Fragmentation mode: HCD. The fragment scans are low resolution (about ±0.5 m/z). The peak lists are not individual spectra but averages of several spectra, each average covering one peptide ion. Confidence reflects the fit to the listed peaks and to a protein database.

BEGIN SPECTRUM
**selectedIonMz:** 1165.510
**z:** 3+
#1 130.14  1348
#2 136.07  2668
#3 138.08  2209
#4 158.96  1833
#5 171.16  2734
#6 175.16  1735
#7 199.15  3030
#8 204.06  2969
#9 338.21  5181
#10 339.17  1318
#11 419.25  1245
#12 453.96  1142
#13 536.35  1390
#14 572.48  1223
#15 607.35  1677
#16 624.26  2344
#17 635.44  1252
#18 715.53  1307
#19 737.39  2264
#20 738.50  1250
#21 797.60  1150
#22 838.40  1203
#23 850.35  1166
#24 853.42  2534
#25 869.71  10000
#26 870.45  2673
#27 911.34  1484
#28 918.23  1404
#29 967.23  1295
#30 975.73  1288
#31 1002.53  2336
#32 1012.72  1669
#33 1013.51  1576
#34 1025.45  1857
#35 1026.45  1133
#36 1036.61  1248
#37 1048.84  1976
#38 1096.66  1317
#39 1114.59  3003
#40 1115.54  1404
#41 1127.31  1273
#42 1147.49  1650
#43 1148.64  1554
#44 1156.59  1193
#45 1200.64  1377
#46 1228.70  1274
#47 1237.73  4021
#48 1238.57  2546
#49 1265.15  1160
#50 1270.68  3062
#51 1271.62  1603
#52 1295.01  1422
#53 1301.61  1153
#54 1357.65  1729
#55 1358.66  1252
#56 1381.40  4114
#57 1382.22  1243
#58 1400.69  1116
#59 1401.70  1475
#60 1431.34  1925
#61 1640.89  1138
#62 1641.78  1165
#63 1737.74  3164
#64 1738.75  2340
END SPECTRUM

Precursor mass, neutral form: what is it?
Neutral mass = 3 × (m/z − 1.00728) = 3493.508 Da.

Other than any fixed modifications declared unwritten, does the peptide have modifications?
Yes, the following: carbamidomethylation on C11 and carbamidomethylation on C24.

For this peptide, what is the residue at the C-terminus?
Arginine, written R.

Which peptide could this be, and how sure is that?
#1 VVYSWVGDDPC[+57.0215]GHGDLPPWSGVTC[+57.0215]SQQGDYR: firm, 99%

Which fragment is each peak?
136.07 = imm Y | 171.16 = a(2) | 175.16 = y(1) | 199.15 = b(2) | 338.21 = y(2) | 453.96 = b(8)++ | 607.35 = a(5) or y(10)++ | 635.44 = b(5) | 853.42 = y(7) | 869.71 = y(15)++ | 870.45 = b(16)-H2O++ | 1114.59 = y(9) | 1115.54 = y(9) iso1 | 1228.70 = y(22)-H2O++ | 1237.73 = y(22)++ | 1270.68 = y(11) | 1271.62 = y(11) iso1 | 1295.01 = y(23)++ | 1357.65 = y(12) | 1358.66 = y(12) iso1 | 1381.40 = y(25)++ | 1640.89 = y(14) | 1641.78 = y(14) iso1 | 1737.74 = y(15) | 1738.75 = y(15) iso1

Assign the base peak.
mz=869.71; ion=y(15)++; description=the last 15 residues (PPWSGVTCSQQGDYR), charge 2+

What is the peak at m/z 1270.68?
The ion at m/z 1270.68 is y(11), corresponding to the last 11 residues (GVTCSQQGDYR), charge 1+.